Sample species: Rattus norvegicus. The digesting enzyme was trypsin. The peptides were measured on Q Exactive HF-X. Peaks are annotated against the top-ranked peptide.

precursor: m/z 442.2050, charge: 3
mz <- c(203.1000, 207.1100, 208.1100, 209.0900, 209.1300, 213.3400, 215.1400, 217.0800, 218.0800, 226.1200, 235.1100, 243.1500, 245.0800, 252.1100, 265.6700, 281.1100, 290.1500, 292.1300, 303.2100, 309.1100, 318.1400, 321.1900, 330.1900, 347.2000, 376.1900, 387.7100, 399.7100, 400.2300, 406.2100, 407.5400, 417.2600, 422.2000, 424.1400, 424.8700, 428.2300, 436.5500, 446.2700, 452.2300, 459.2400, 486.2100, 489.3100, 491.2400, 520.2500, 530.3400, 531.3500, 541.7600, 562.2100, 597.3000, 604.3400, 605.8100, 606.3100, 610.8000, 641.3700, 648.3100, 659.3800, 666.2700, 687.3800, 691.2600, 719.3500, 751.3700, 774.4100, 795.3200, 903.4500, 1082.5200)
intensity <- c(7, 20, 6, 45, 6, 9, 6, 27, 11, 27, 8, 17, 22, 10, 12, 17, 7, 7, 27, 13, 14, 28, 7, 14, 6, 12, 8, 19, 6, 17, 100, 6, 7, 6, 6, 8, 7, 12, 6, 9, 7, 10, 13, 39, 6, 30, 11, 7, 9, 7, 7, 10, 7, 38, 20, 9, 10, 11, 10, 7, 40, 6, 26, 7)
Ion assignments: y2 +KR = 303.21 | y4 +SV = 489.31 | y5 +D = 604.34 | y6 +M[Oxidation] = 751.37 | y6²⁺ = 376.19 | y8²⁺ +TE = 491.24 | b2 +DE = 245.08 | a2 = 217.08
Peptide: DEVTEM[Oxidation]DSVKR
Estimated probability: 60%
Observed mass: 1323.593 Da